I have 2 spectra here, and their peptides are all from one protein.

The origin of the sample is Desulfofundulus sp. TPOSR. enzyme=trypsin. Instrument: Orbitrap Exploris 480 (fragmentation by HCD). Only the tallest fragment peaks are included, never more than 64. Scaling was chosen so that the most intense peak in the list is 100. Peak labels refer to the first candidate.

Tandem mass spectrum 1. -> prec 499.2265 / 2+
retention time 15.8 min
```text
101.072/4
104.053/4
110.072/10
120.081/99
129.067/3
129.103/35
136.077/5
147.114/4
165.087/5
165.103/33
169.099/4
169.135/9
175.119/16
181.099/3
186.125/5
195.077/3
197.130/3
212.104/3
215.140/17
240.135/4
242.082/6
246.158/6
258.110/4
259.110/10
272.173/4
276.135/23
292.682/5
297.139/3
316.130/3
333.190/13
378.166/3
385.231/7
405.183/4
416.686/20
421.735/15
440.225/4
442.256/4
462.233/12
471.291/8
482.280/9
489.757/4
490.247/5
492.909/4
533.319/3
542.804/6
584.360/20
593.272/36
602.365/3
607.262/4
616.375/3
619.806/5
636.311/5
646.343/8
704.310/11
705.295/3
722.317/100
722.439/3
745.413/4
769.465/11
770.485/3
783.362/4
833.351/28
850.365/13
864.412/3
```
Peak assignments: 175.12 = y1 | 333.19 = y3 | 462.23 = y4 | 593.27 = y5 | 297.14 = y5²⁺ | 722.32 = y6 | 850.37 = y7 | 276.14 = b2 | 405.18 = b3 | 704.31 = y6-H2O | 705.30 = y6-NH3 | 833.35 = y7-NH3 | 416.69 = y7-H2O²⁺ | 259.11 = b2-NH3 | 258.11 = int QE | 101.07 = Q immonium | 104.05 = M immonium | 120.08 = F immonium
Putative peptide: FQEMEGTR (firm, 99%)

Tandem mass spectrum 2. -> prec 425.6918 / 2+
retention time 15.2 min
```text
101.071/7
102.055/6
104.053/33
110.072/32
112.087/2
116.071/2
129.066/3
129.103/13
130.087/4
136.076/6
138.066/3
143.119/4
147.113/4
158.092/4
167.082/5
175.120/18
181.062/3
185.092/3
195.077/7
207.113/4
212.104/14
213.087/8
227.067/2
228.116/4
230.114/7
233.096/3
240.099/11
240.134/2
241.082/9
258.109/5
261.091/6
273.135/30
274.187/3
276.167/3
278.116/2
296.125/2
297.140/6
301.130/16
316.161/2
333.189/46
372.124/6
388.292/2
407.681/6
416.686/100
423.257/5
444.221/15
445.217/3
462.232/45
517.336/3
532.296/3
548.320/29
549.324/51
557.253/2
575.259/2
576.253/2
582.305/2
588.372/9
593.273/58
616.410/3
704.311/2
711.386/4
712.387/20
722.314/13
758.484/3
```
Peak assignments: 175.12 = y1 | 276.17 = y2 | 333.19 = y3 | 462.23 = y4 | 593.27 = y5 | 297.14 = y5²⁺ | 722.31 = y6 | 258.11 = b2 | 158.09 = y1-NH3 | 316.16 = y3-NH3 | 444.22 = y4-H2O | 575.26 = y5-H2O | 704.31 = y6-H2O | 240.10 = b2-H2O | 241.08 = b2-NH3 | 372.12 = b3-NH3 | 101.07 = a1 | 230.11 = a2 | 416.69 = precursor-H2O²⁺ | 233.10 = int EM-CO | 261.09 = int EM | 102.06 = E immonium | 104.05 = M immonium | 112.09 = R-NH3 immonium
Putative peptide: QEMEGTR (firm, 99%)

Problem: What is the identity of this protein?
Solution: 3-isopropylmalate dehydratase large subunit (leuC, A0A1M6ISZ5, Desulfofundulus thermosubterraneus).

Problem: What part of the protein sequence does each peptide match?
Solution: FQEMEGTR (45-52), QEMEGTR (46-52).

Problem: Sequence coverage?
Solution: 2%, that is 8 of 418 residues.